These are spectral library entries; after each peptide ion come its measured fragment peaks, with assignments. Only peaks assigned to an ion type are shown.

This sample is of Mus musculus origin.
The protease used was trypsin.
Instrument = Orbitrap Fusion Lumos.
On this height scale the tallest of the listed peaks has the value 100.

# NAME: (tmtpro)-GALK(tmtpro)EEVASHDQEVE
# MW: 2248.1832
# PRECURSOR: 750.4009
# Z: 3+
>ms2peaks
110.071 / 78 [H immonium]
305.215 / 49 [cleaved tag]
362.236 / 20 [b1]
373.137 / 15 [internal DQE]
433.275 / 32 [b2]
546.357 / 16 [b3]
554.356 / 29 [b5++]
873.491 / 16 [b11++]
978.660 / 33 [b4]
1236.745 / 91 [b6]
1335.818 / 67 [b7]
1406.853 / 88 [b8]
1475.876 / 40 [b9-H2O]
1493.884 / 92 [b9]
1745.971 / 100 [b11]
1846.036 / 37 [a12]
1874.028 / 62 [b12]
1975.078 / 28 [a13]
2003.065 / 58 [b13]
ID confidence: 0.99

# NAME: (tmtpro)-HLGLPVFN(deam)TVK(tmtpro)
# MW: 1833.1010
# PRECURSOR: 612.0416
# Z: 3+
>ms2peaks
110.071 / 1 [H immonium]
120.080 / 12 [F immonium]
169.133 / 30 [internal PV-CO]
197.128 / 18 [internal PV]
221.639 / 4 [b1++]
263.102 / 3 [internal FN(deam)]
278.182 / 6 [b2++]
305.213 / 4 [cleaved tag]
344.198 / 3 [internal PVF]
346.140 / 2 [internal FN(deam)T-H2O]
354.228 / 2 [b4-H2O++]
364.149 / 2 [internal FN(deam)T]
374.728 / 2 [y4-H2O++]
414.278 / 8 [a1]
442.272 / 30 [b1]
451.319 / 55 [y1]
459.222 / 5 [internal PVFN(deam)]
527.363 / 2 [a2]
550.387 / 35 [y2]
555.357 / 11 [b2]
633.858 / 2 [b9-H2O++]
651.434 / 28 [y3]
697.467 / 55 [a4]
707.451 / 2 [b4-H2O]
725.461 / 100 [b4]
748.447 / 2 [y4-H2O]
766.460 / 36 [y4]
822.513 / 11 [b5]
893.587 / 7 [a6]
895.518 / 3 [y5-H2O]
913.528 / 25 [y5]
921.582 / 14 [b6]
1012.596 / 3 [y6]
1109.641 / 4 [y7]
ID confidence: 0.99

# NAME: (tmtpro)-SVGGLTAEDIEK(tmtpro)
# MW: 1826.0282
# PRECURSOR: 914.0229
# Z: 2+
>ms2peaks
364.251 / 17 [a1]
392.246 / 73 [b1]
451.320 / 69 [y1]
463.320 / 16 [a2]
491.315 / 48 [b2]
548.336 / 18 [b3]
580.362 / 42 [y2]
605.358 / 32 [b4]
690.446 / 22 [a5]
693.446 / 66 [y3]
718.443 / 41 [b5]
808.474 / 34 [y4]
819.492 / 37 [b6]
890.527 / 15 [b7]
937.516 / 14 [y5]
1008.549 / 21 [y6]
1019.570 / 34 [b8]
1109.599 / 29 [y7]
1134.596 / 100 [b9]
1247.681 / 23 [b10]
1336.726 / 38 [y10]
1376.719 / 23 [b11]
ID confidence: 0.99

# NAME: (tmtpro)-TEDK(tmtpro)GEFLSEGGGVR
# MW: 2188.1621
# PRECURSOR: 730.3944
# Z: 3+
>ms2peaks
120.080 / 25 [F immonium]
175.119 / 100 [y1]
305.214 / 76 [cleaved tag]
406.262 / 33 [b1]
445.251 / 93 [y5]
574.296 / 17 [y6]
650.332 / 53 [b3]
661.325 / 39 [y7]
764.927 / 21 [b8++]
774.416 / 22 [y8]
921.479 / 74 [y9]
1050.521 / 17 [y10]
1107.544 / 45 [y11]
1415.764 / 32 [b7]
1539.846 / 53 [y12]
1783.904 / 18 [y14]
1916.000 / 23 [b13]
ID confidence: 0.99